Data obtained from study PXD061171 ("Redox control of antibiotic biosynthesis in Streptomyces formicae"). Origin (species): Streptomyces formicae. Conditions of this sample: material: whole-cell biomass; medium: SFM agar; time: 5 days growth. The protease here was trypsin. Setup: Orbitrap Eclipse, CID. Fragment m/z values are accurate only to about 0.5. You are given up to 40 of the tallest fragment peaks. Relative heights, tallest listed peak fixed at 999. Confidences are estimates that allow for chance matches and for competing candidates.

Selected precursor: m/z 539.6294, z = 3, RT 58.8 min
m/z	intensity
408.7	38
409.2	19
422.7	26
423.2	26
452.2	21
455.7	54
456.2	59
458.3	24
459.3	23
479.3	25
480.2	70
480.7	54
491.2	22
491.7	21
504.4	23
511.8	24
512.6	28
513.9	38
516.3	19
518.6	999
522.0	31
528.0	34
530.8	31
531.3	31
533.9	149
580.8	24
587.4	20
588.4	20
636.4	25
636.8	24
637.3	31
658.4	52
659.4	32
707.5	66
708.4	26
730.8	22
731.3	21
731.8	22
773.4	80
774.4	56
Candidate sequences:
* [+304.2071]-M[+15.9949]LAAHDAELLGR - 0.99
Explained intensity: 19%
Precursor neutral mass: 1615.866 Da
Stretches of unproven order: L2-A3, L9-R12
What each peak is:
408.7	38	?
409.2	19	?
422.7	26	?
423.2	26	?
452.2	21	b1
455.7	54	?
456.2	59	?
458.3	24	y4
459.3	23	?
479.3	25	?
480.2	70	?
480.7	54	?
491.2	22	?
491.7	21	?
504.4	23	?
511.8	24	?
512.6	28	?
513.9	38	?
516.3	19	?
518.6	999	?
522.0	31	?
528.0	34	?
530.8	31	?
531.3	31	?
533.9	149	prec-H2O(3+)
580.8	24	?
587.4	20	y5
588.4	20	?
636.4	25	b3
636.8	24	?
637.3	31	?
658.4	52	y6
659.4	32	?
707.5	66	b4
708.4	26	b4+i
730.8	22	?
731.3	21	?
731.8	22	?
773.4	80	y7
774.4	56	?